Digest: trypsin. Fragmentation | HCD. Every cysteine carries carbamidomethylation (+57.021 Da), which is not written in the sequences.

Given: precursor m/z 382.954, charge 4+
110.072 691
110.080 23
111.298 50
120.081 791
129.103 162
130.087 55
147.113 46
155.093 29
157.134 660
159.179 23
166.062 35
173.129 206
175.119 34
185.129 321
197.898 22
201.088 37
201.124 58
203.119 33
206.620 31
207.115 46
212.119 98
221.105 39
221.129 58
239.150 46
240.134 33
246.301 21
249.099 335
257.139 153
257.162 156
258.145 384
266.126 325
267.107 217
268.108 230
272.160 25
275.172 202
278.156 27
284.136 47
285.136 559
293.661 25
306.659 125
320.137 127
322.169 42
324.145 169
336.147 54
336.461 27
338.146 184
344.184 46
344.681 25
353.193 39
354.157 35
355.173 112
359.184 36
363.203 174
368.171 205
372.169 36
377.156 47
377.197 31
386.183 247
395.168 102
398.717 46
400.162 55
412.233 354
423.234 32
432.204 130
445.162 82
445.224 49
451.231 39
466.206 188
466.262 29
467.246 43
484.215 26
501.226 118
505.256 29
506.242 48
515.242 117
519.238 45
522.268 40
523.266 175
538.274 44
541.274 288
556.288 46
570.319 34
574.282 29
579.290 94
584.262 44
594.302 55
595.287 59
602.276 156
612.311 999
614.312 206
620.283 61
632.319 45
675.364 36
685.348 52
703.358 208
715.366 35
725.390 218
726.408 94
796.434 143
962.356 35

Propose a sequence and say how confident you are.
  TFHFSLALAEHQK [high]

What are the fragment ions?
- 147.113: y1
- 275.172: y2
- 412.233: y3
- 206.620: y3++
- 541.274: y4
- 612.311: y5
- 306.659: y5++
- 725.390: y6
- 363.203: y6++
- 796.434: y7
- 398.717: y7++
- 386.183: b3
- 620.283: b5
- 129.103: y1-H2O
- 130.087: y1-NH3
- 257.162: y2-H2O
- 258.145: y2-NH3
- 523.266: y4-H2O
- 594.302: y5-H2O
- 595.287: y5-NH3
- 368.171: b3-H2O
- 515.242: b4-H2O
- 602.276: b5-H2O
- 221.129: a2
- 157.134: LA-CO internal
- 173.129: SL-CO internal
- 185.129: LA internal
- 201.088: AE internal
- 201.124: SL internal
- 249.099: EH-H2O internal
- 257.139: FH-CO internal
- 266.126: HQ internal
- 267.107: EH internal
- 272.160: SLA internal
- 285.136: FH internal
- 320.137: AEH-H2O internal
- 338.146: AEH internal
- 354.157: HFS-H2O internal
- 372.169: HFS internal
- 377.156: EHQ-H2O internal
- 395.168: EHQ internal
- 432.204: FHF internal
- 451.231: LAEH internal
- 466.206: AEHQ internal
- 519.238: FHFS internal
- 110.072: H immonium
- 120.081: F immonium

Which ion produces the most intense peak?
Identity of m/z 612.311: y5 - the last 5 residues (AEHQK), charge 1+.

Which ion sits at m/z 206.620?
The peak at m/z 206.620 is assigned to y3++, which represents the last 3 residues (HQK), charge 2+.